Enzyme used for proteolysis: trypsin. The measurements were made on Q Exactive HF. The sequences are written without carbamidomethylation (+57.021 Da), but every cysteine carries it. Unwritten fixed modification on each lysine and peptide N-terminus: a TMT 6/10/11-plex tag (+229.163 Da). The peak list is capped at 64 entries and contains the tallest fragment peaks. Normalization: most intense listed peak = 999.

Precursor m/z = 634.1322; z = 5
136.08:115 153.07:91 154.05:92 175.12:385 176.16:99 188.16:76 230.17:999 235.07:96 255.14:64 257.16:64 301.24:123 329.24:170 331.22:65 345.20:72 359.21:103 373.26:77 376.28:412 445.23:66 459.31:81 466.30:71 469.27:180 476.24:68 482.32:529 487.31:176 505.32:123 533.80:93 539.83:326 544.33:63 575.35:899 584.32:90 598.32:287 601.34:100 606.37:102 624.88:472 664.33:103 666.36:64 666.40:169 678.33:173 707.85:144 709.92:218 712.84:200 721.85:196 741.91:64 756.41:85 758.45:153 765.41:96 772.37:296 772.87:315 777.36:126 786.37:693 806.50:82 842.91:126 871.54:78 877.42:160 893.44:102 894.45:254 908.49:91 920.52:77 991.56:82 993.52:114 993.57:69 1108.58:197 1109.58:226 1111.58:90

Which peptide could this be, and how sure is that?
VHTVRDEECSELSM(ox)VADKTEK [0.99]

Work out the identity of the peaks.
230.17 (intact tag); 235.07 (SM(ox) internal); 301.24 (a1); 329.24 (b1); 376.28 (y1); 459.31 (KT internal); 466.30 (b2); 469.27 (b6++); 482.32 (y4++); 487.31 (y2-H2O); 505.32 (y2); 533.80 (b7++); 539.83 (y5++); 544.33 (ADK internal); 575.35 (y6++); 598.32 (b8++); 606.37 (y3); 624.88 (y7++); 678.33 (b9++); 709.92 (y9-CH4SO++); 712.84 (b10-H2O++); 721.85 (b10++); 741.91 (y9++); 777.36 (b11-H2O++); 786.37 (b11++); 842.91 (b12++); 877.42 (b13-H2O++); 920.52 (b6-NH3)